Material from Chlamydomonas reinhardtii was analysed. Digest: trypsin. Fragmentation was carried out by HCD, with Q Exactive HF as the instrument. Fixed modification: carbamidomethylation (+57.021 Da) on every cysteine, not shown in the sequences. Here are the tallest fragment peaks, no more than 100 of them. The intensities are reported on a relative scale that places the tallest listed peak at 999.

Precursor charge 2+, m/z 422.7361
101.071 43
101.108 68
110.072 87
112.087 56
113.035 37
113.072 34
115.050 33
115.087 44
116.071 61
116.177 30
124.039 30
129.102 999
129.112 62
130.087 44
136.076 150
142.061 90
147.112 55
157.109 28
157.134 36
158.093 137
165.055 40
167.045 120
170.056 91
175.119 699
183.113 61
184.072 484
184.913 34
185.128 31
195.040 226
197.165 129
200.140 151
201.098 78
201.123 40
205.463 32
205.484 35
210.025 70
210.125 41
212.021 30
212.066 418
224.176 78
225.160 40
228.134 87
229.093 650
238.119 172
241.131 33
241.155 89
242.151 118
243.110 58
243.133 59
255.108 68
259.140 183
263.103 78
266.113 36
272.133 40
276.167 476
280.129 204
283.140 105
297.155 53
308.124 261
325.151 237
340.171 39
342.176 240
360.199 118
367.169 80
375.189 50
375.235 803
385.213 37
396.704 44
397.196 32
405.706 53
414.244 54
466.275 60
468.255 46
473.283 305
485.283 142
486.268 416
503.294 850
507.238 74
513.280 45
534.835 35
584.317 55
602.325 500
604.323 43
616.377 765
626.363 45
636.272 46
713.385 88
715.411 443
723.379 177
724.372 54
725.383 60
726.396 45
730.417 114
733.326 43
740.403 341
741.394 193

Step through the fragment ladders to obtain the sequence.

The precursor at m/z 422.7361 with charge 2+ has a neutral mass of 843.458 Da.

In the y series, reading runs from the C-terminus and begins at water plus a proton (19.018):
y1 175.119: +156.101 = R
y2 276.167: +101.048 = T
y3 375.235: +99.068 = V
y4 503.294: +128.059 = Q
y5 616.377: +113.083 = L/I
y6 730.417: +114.040 = N
Beyond the last y ion, up to the whole peptide (MH+): 114.05 = N

b series, read from the N-terminus, starting from a proton (1.007):
b2 229.093: +228.086 = tentatively M + P, or N + N, order unknown
b3 342.176: +113.083 = L/I

Peptide: NNLQVTR | calculated mass: 843.456 Da. The masses do not tell L from I, so that choice is not read from the ladders.

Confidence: 0.99
Peaks accounted for:
  503.294 y_4
  375.235 y_3
  616.377 y_5
  175.119 y_1
  229.093 b_2
  276.167 y_2
  212.066 b_2-NH3
  486.268 y_4-NH3
  342.176 b_3
  325.151 b_3-NH3
  259.140 y_2-NH3
  200.140 int. NL-CO
  485.283 y_4-H2O
  158.093 y_1-NH3
  242.151 int. LQ
  730.417 y_6
  228.134 int. NL
  201.098 a_2
  129.112 immonium R
  183.113 int. VT-H2O
  112.087 immonium R-NH3
  101.071 immonium Q
  201.123 int. VT
  157.109 y_1-H2O
Likely interfering peptide: KLELANR [z=2] - y_3 360.199, y_4 473.283, y_5 602.325, y_6 715.411